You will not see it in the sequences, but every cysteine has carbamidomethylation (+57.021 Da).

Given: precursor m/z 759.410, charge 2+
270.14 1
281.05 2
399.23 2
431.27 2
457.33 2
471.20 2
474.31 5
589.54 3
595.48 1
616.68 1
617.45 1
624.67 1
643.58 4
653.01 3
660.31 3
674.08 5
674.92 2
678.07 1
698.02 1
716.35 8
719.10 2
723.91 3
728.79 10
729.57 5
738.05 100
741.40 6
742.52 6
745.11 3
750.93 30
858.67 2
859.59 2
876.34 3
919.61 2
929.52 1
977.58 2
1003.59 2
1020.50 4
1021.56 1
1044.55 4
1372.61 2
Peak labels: 474.31 y3+, 589.54 y4+, 660.31 y5+, 919.61 y7+, 1020.50 y8+, 723.91 y12++, 270.14 b3+, 399.23 b4+, 929.52 b9+, 1044.55 b10+, 457.33 y3-NH3+, 742.52 y6-NH3+, 1021.56 y8+ 13C
Candidates, best first:
1) AVVEVTCVADRK[+43.0058]K (90%)
Formula: C63H112N20O21S | Theoretical neutral mass: 1516.8032 Da | Matched intensity: 16% | From protein: Alpha-galactosidase (melA, O34645) | Protein's organism: Bacillus subtilis | Measured neutral mass: 1516.805 Da | Residues whose order the peaks leave open: C7-V8, R11-K13

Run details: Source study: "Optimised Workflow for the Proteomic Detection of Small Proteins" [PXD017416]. Sample origin: Bacillus subtilis subsp. subtilis str. 168. Experimental condition: strain: 168 trp+; material: cells; extract: Lys-C digest; method: LTQ Orbitrap Elite, CID. The experiment used CID for fragmentation. MS2 resolution: low (0.5 m/z tolerance).